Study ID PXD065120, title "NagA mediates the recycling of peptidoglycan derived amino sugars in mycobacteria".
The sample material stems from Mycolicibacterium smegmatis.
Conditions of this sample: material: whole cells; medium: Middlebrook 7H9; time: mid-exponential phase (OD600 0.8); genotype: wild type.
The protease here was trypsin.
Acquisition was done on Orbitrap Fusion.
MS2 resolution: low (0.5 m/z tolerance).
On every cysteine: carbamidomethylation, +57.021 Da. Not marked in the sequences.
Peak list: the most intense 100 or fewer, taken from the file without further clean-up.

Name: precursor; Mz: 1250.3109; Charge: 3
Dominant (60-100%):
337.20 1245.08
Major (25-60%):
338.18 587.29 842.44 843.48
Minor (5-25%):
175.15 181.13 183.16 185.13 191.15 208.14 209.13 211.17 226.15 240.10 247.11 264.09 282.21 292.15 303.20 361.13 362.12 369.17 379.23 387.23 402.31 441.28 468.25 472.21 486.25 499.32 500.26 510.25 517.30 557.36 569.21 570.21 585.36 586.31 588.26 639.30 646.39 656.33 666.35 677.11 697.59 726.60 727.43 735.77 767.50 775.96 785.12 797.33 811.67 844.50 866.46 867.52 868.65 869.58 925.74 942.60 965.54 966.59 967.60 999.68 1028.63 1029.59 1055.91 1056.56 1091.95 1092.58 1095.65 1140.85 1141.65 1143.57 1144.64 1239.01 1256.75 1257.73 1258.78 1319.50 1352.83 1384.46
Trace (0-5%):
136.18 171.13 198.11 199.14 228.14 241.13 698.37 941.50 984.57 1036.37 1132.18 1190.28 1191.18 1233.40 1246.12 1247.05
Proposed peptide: QPQYSPLAVEEQVVAIFLGTQGHLDSVPVEDVQR, near certain
Mods: none
Formula: C167H262N44O54
Matched intensity: 46%
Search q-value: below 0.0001
Source protein: ATP synthase subunit alpha (atpA, A0R202)
Taxon: Mycolicibacterium smegmatis
Order not fixed by the main ion series: Q1-P2, Q3-V9, E11-Q12, V14-F17, L18-H23, P28-V29, E30-D31
Peak identities: 337.20 -> b3-NH3+ | 842.44 -> y7+ | 843.48 -> y7+ M+1 | 587.29 -> b5-NH3+ | 208.14 -> b2-H2O+ | 402.31 -> y3+ | 500.26 -> b4-NH3+ or y4-NH3+ | 1028.63 -> y9+ | 586.31 -> b5-H2O+ | 517.30 -> y4+ or b4+ | 175.15 -> y1+ | 1029.59 -> y9+ M+1 | 1143.57 -> y10+ | 557.36 -> b10++ | 226.15 -> b2+ | 966.59 -> b9-H2O+ | 1144.64 -> y10+ M+1 | 867.52 -> b8-H2O+ | 646.39 -> y5+ | 588.26 -> b5-NH3+ M+1 | 797.33 -> b7-NH3+ | 967.60 -> b9-H2O+ M+1 | 1256.75 -> y11+ | 925.74 -> y17++ | 1257.73 -> y11+ M+1 | 1140.85 -> y21++ | 1095.65 -> b10-H2O+ | 303.20 -> y2+ | 984.57 -> b9+ | 941.50 -> y8+ | 136.18 -> imm. Y | 198.11 -> a2+ | 1190.28 -> y22++